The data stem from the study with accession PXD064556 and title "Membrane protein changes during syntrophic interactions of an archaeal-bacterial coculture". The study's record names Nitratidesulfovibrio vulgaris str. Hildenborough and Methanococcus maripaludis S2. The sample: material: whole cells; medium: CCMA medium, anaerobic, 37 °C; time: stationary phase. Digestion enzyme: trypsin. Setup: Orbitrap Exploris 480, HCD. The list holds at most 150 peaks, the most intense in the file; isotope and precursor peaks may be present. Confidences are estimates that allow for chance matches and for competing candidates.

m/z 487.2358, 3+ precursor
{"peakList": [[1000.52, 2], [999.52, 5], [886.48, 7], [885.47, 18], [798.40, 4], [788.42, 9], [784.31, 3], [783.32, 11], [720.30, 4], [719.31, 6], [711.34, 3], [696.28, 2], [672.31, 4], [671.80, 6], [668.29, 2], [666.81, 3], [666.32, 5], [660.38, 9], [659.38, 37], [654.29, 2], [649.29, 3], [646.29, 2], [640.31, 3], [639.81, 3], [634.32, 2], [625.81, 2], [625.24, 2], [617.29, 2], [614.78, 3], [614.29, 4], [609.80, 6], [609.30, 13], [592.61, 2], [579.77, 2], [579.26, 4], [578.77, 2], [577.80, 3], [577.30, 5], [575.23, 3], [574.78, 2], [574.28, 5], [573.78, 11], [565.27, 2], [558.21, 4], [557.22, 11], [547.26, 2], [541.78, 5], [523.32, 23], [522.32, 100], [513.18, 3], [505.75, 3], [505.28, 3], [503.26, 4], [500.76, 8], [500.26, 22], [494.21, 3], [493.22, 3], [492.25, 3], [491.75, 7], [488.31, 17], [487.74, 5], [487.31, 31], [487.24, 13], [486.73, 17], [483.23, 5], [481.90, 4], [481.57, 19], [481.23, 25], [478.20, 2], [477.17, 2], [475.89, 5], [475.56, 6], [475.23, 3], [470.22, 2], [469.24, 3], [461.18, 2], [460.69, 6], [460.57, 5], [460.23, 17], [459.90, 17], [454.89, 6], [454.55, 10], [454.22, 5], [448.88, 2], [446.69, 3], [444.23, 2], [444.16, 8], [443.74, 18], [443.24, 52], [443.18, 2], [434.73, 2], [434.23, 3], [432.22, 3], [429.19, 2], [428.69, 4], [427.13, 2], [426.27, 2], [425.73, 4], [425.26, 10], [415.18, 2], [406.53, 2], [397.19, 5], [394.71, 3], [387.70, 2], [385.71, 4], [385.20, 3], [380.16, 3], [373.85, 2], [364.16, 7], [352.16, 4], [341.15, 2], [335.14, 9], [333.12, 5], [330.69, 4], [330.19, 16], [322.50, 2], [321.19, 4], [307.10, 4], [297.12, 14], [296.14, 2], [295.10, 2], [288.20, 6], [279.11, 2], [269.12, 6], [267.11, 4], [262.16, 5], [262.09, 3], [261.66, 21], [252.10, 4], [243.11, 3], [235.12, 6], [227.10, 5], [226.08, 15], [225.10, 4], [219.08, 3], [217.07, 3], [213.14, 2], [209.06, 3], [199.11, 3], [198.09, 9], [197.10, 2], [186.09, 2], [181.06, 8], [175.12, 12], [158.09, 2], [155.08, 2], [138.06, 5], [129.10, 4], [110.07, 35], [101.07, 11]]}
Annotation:
- 175.12: y1 +R
- 288.20: y2 +I
- 425.26: y3 +H
- 213.14: y3^2
- 522.32: y4 +P
- 261.66: y4^2
- 659.38: y5 +H
- 330.19: y5^2
- 788.42: y6 +E
- 394.71: y6^2
- 885.47: y7 +P
- 443.24: y7^2
- 999.52: y8 +N
- 500.26: y8^2
- 573.78: y9^2 +M(+15.99)
- 609.30: y10^2 +A
- 666.32: y11^2 +N
- 243.11: b2 +QN
- 461.18: b4 +AM(+15.99)
- 575.23: b5 +N
- 158.09: y1-17
- 385.71: y6-18^2
- 434.23: y7-18^2
- 491.75: y8-17^2
- 541.78: y9-64^2
- 565.27: y9-17^2
- 577.30: y10-64^2
- 634.32: y11-64^2
- 225.10: b2-18
- 226.08: b2-17
- 296.14: b3-18
- 297.12: b3-17
- 397.19: b4-64
- 443.18: b4-18
- 444.16: b4-17
- 557.22: b5-18
- 783.32: b7-18
- 460.69: b8-18^2
- 101.07: a1
- 481.23: precursor-18^3
- 487.24: precursor^3
- 186.09: int(NA)
- 199.11: int(PE-28)
- 219.08: int(AM(+15.99))
- 227.10: int(PE)
- 235.12: int(HP)
- 262.09: int(M(+15.99)N)
- 267.11: int(EH)
- 333.12: int(NAM(+15.99))
- 341.15: int(NPE)
- 364.16: int(PEH)
- 110.07: immonium H
- 262.16: y4^2+i
- 330.69: y5^2+i
- 434.73: y7-18^2+i
- 443.74: y7^2+i
- 481.57: precursor-18^3+i
- 481.90: precursor-18^3+2i
- 492.25: y8-17^2+i
- 500.76: y8^2+i
- 523.32: y4+i
- 574.28: y9^2+i
- 574.78: y9^2+2i
- 577.80: y10-64^2+i
- 609.80: y10^2+i
- 660.38: y5+i
- 784.31: b7-18+i
- 886.48: y7+i
- 1000.52: y8+i
Call: QNAM(+15.99)NPEHPHIR
Confidence in the match: 99%
Runners-up: none in contention
Mods: oxidation on M4 | Chemical formula: C60H94N22O19S | Mass error: +4.7 ppm | Intensity explained: 66% | Backbone bonds with an ion: 11 of 11 | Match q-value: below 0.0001 | Protein match: Pyruvate:ferredoxin oxidoreductase (poR, Q726T1) | Protein positions: 205-216 | Taxon: Nitratidesulfovibrio vulgaris | Neutral mass: 1458.686 Da | Order not fixed by the main ion series: none